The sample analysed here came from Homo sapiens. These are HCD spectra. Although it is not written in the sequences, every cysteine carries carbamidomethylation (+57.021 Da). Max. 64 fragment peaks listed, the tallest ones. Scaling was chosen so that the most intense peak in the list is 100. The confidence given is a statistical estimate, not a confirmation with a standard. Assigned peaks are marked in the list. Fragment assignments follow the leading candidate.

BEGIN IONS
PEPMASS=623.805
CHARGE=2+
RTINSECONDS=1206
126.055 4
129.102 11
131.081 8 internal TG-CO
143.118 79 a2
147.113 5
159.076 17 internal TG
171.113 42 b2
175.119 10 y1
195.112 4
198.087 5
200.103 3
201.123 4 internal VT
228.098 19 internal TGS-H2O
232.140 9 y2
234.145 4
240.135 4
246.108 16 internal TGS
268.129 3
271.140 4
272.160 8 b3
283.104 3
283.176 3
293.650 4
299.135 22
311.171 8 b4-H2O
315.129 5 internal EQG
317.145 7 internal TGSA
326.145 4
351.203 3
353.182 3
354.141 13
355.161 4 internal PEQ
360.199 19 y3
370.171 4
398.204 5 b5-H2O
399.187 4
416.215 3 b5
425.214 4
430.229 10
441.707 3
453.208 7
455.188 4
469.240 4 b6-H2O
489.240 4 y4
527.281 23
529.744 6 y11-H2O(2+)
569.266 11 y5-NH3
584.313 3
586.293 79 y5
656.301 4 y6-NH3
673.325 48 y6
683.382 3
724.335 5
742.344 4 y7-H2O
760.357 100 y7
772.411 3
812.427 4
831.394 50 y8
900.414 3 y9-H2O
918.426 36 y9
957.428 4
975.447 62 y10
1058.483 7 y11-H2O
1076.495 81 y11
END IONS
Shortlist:
  AVTGSASSPEQGR, 0.99
Modified residues: none
Elemental formula: C49H83N17O21
Calculated mass: 1245.5949 Da
Backbone bonds with an ion: 11 of 12
Source protein: Filamin A-interacting protein 1-like (FILIP1L, Q4L180)
Order taken from the database: A1-V2